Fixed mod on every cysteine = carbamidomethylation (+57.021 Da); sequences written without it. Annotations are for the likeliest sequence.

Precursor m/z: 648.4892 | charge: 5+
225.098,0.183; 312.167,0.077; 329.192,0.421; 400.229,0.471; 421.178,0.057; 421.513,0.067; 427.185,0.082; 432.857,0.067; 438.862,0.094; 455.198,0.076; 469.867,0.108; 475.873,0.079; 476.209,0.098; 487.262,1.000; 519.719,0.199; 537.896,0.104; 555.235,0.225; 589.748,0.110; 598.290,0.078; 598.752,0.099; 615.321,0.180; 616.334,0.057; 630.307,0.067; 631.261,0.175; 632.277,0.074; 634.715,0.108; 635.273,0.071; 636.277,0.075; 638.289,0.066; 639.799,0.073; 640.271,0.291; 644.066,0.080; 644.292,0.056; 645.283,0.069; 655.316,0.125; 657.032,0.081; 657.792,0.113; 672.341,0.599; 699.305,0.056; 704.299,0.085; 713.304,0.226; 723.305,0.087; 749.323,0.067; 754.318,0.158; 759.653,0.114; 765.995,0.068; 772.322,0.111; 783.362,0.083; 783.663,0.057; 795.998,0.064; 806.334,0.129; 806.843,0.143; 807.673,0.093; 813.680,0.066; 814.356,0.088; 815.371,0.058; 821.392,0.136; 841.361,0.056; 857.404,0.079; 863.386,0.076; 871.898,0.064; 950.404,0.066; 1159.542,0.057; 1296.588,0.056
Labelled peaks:
y5: 487.262
y7: 672.341
y4: 400.229
y3: 329.192
b11-H2O^2+: 640.271
b12^2+: 713.304
b9^2+: 555.235
b8^2+: 519.719
b2: 225.098
y6: 615.321
b6-H2O: 754.318
b14^2+: 806.334
y7-NH3: 655.316
b6: 772.322
b10-H2O^2+: 589.748
b14^3+: 537.896
b10^2+: 598.752
b12^3+ M+1: 476.209
b12-H2O^2+: 704.299
b12^3+: 475.873
y6-NH3: 598.290
y3-NH3: 312.167
b7^2+: 455.198
y17-NH3^2+: 863.386
y13-H2O^2+: 639.799
b5: 635.273
b22^3+: 813.680
y17^2+: 871.898
y12: 1159.542
y13: 1296.588
Proposed peptide: HSWSHHHEASTQADSSR(+0.98)HSQSGQGQSAGPR (0.80); another sequence or form (0.20)
Observed mass: 3237.410 Da

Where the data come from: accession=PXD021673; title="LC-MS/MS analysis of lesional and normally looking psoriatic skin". Material from Homo sapiens was analysed. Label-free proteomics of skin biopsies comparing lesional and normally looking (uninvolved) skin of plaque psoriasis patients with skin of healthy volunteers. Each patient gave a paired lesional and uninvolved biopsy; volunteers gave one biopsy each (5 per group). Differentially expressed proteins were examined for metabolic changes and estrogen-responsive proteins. The sample: material: healthy skin; clinical group: healthy volunteer. Digestion enzyme: trypsin. For these measurements the instrument was Q Exactive and fragmentation was done by HCD.